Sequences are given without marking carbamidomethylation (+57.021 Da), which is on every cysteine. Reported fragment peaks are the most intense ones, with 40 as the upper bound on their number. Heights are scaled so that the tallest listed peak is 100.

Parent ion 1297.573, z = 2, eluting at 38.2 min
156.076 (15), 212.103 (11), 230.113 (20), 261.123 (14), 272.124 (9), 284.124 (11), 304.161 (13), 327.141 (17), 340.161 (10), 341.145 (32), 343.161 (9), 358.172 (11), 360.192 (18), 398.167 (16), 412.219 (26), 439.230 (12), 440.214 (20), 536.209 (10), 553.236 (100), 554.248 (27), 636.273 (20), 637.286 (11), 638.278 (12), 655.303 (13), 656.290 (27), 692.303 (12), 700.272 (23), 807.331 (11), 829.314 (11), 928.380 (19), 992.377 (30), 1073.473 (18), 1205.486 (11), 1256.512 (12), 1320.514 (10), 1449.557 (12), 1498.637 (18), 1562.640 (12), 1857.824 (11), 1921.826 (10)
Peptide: QTAGVDTPYVLEDNVYEM(ox)PEGNH (confidence 99%)
PTMs: oxidation on M18
Formula: C111H164N28O42S
Theoretical neutral mass: 2593.1279 Da
Backbone bonds with an ion: 13 of 22
From protein: Hypothetical lipoprotein (Fjoh_0263, A5FNB9)
Position in protein: 181-203
Taxon: Flavobacterium johnsoniae
Observed mass: 2593.131 Da
Stretches of unproven order: Q1-T2, A3-G4, V5-T7, P8-V10, N14-V15, P19-E20, G21-N22
Annotated peaks: 156.076 = y1 | 212.103 = b2-18 | 230.113 = b2 | 261.123 = internal PY | 272.124 = internal GVD | 284.124 = b3-17 | 327.141 = y3 | 340.161 = b4-18 | 341.145 = b4-17 | 343.161 = internal AGVD | 358.172 = b4 | 360.192 = internal PYV | 398.167 = internal PEGN | 439.230 = b5-18 | 440.214 = b5-17 | 536.209 = y5-17 | 553.236 = y5 | 636.273 = y6-64 | 655.303 = b7-18 | 656.290 = b7-17 | 700.272 = y6 | 829.314 = y7 | 928.380 = y8-64 | 992.377 = y8 | 1205.486 = y10 | 1256.512 = y11-64 | 1320.514 = y11 | 1449.557 = y12 | 1498.637 = y13-64 | 1562.640 = y13 | 1857.824 = y16-64 | 1921.826 = y16

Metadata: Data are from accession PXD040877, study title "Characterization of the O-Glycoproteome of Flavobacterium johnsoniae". Source species: Flavobacterium johnsoniae UW101. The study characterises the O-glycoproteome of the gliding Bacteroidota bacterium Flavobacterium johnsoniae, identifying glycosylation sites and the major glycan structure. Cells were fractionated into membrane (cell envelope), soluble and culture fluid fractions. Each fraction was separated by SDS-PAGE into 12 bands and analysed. Sample conditions: strain: UW101; extract: SDS-PAGE gel bands, trypsin digest. The protease used was trypsin. Data acquired on Orbitrap Fusion Lumos.